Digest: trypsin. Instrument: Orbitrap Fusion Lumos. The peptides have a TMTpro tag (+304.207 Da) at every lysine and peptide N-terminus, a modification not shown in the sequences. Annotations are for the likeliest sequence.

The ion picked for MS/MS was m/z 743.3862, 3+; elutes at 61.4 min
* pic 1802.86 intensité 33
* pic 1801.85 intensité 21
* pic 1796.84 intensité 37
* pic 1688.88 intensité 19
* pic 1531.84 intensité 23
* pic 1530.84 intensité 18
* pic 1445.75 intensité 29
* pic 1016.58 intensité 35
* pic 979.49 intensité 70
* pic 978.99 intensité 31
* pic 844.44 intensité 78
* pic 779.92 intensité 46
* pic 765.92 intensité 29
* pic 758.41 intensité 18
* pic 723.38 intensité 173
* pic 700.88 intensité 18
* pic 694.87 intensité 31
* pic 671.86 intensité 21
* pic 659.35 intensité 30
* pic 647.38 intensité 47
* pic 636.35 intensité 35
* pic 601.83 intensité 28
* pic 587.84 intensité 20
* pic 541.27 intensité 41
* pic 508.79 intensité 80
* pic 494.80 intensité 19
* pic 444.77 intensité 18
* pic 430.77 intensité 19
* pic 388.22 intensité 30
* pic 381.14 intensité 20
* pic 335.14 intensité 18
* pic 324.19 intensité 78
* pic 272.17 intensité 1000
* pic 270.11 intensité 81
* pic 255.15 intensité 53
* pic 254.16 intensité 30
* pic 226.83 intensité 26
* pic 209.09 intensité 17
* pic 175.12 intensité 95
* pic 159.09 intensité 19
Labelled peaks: {"159.09": "imm W", "175.12": "y1", "254.16": "y2-H2O", "255.15": "y2-NH3", "270.11": "int. PGD", "272.17": "y2", "324.19": "b3++", "388.22": "b4++", "444.77": "b5++", "508.79": "b6++", "541.27": "y5", "601.83": "b7++", "647.38": "b3", "659.35": "b8++", "694.87": "b9++", "723.38": "b10++", "758.41": "b4-NH3", "779.92": "b11++", "844.44": "b12++", "978.99": "b15++", "979.49": "b15++ iso1", "1016.58": "b6", "1445.75": "b10"}
Peptide call: RADQIQWS(fo)AGIEPGDPR (0.90)
Bonds covered: 12 of 16
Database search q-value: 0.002